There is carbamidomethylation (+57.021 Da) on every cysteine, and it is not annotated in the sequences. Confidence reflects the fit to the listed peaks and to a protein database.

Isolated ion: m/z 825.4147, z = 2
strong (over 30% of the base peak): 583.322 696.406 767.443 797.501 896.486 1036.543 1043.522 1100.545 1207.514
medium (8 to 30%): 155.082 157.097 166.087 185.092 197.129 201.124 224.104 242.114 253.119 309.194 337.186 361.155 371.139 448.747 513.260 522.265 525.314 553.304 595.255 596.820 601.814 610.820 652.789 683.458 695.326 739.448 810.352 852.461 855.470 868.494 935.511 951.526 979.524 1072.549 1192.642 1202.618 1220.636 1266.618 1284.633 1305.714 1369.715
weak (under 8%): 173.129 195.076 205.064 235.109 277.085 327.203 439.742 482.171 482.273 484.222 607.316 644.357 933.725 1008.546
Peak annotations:
- y1 +F, 166.087
- y2 +S, 253.119
- y6, 607.316
- b5, 583.322
- b6 +L, 696.406
- b7 +A, 767.443
- b8 +E, 896.486
- b8^2, 448.747
- b9 +M(ox), 1043.522
- b9^2, 522.265
- b10 +G, 1100.545
- b12 +PS, 1284.633
- y2-H2O, 235.109
- b8-H2O^2, 439.742
- b9-CH4SO, 979.524
- b9-H2O^2, 513.260
- b10-CH4SO, 1036.543
- b12-CH4SO, 1220.636
- b12-H2O, 1266.618
- a7, 739.448
- a8, 868.494
- a10, 1072.549
- internal GP, 155.082
- internal PS-CO, 157.097
- internal SI-CO, 173.129
- internal PS, 185.092
- internal SI, 201.124
- internal M(ox)G, 205.064
- internal GPS-H2O, 224.104
- internal GPS, 242.114
- internal EM(ox), 277.085
- internal PRVE, 482.273
Best candidate: TPRVELAEM(ox)GPSISF
Match confidence: high, 99%
Theoretical neutral mass: 1648.8131 Da | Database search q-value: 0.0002 | Protein: Ribosome production factor 2 homolog (Y54E10A.10, Q9N3F0) | Measured neutral mass: 1648.815 Da | Peptide ends: one end was not made by the enzyme

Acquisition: The sample under study is from Caenorhabditis elegans. Conditions of this sample: strain: syp-4::ha(ie29); gfp::cosa-1(meIs8); genotype: HA-tagged SYP-4, GFP-tagged COSA-1; material: meiotic nuclei from germline; time: young adult (48 hours after L1); medium: peptone-enriched nematode growth medium with E. coli OP50; treatment: bait: anti-HA antibody (SYP-4::HA); extract: anti-HA immunoprecipitation, in-gel digestion. The proteins were cleaved with chymotrypsin.